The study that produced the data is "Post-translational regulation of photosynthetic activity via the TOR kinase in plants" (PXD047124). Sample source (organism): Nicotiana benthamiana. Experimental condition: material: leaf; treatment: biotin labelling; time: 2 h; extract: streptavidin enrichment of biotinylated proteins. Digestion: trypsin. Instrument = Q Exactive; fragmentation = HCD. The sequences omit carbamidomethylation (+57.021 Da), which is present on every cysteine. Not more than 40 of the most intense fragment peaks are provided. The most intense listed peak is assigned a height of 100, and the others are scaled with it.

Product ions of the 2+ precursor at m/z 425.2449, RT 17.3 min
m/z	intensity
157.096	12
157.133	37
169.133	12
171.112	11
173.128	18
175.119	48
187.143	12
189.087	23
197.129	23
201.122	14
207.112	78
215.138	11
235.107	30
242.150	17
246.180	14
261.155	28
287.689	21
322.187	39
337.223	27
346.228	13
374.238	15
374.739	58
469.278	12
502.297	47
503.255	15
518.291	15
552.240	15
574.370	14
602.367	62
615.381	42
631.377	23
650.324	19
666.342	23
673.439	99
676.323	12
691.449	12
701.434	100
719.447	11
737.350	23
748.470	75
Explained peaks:
207.112,a2
502.297,y5
615.381,y6
235.107,b2
261.155,y2
242.150,internal-IGA
374.238,y3
Possible sequences:
  AYIGALNK | highly likely, 95%
Molecular formula: C39H64N10O11
Monoisotopic mass: 848.4756 Da
Mass error: -0.4 ppm
Share of listed intensity explained: 22%
Stretches of unproven order: A1-Y2, G4-A5, N7-K8